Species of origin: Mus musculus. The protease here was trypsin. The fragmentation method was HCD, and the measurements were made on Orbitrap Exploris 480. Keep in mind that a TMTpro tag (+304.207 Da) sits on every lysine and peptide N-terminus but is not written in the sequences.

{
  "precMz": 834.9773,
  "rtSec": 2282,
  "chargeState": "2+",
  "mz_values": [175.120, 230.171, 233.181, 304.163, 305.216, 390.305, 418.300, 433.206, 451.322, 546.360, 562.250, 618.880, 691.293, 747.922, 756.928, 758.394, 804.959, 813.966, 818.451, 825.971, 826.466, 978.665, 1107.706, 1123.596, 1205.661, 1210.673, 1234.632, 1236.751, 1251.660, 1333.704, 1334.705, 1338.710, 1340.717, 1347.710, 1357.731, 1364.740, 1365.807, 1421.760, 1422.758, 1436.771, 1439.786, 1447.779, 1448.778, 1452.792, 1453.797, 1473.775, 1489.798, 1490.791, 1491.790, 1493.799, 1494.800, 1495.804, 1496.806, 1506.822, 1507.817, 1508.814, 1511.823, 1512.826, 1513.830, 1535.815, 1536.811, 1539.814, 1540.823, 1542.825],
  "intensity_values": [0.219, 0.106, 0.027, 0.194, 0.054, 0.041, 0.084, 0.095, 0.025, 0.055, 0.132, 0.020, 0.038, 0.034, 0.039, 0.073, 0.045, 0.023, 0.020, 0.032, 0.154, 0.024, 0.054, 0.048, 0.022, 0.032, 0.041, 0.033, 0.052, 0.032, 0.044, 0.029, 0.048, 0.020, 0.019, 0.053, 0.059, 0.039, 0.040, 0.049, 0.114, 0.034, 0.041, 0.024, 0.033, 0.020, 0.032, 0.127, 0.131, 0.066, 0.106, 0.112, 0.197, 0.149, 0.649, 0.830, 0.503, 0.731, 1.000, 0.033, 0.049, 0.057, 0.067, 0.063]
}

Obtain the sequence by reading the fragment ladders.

The precursor m/z of 834.9773 at charge 2+ translates to a neutral mass of 1667.940 Da.

y-ion ladder, read starting at the C-terminus, from H2O plus a proton (19.018):
y1 175.120: +156.102 = R
y2 304.163: +129.043 = E
y3 433.206: +129.043 = E
y4 562.250: +129.044 = E
y5 691.293: +129.043 = E
y6 1123.596: +432.303 = K(+304.21)
y7 1251.660: +128.064 = Q
Subtracting the last y ion from MH+: 417.29 = L/I with the terminal +304.21

Beginning at a proton (1.007), read the b ions from the N-terminus:
b1 418.300: +417.293 = L/I with the terminal +304.21
b2 546.360: +128.060 = Q
b3 978.665: +432.305 = K(+304.21)
b4 1107.706: +129.041 = E
b5 1236.751: +129.045 = E
Subtracting water and the last b ion from MH+: 414.19 = a gap of unknown composition

The spectrum is assigned to LQKEEEER, calculated mass 1667.934 Da. Telling L from I takes more than these masses.

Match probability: 99%
Peak annotations: [(175.120, "y1"), (304.163, "y2"), (305.216, "cleaved tag"), (390.305, "a1"), (418.300, "b1"), (433.206, "y3"), (546.360, "b2"), (562.250, "y4"), (618.880, "b5²⁺"), (691.293, "y5"), (747.922, "b7²⁺"), (825.971, "prec-H2O²⁺"), (826.466, "prec-NH3²⁺"), (978.665, "b3"), (1107.706, "b4"), (1123.596, "y6"), (1234.632, "y7-NH3"), (1236.751, "b5"), (1251.660, "y7")]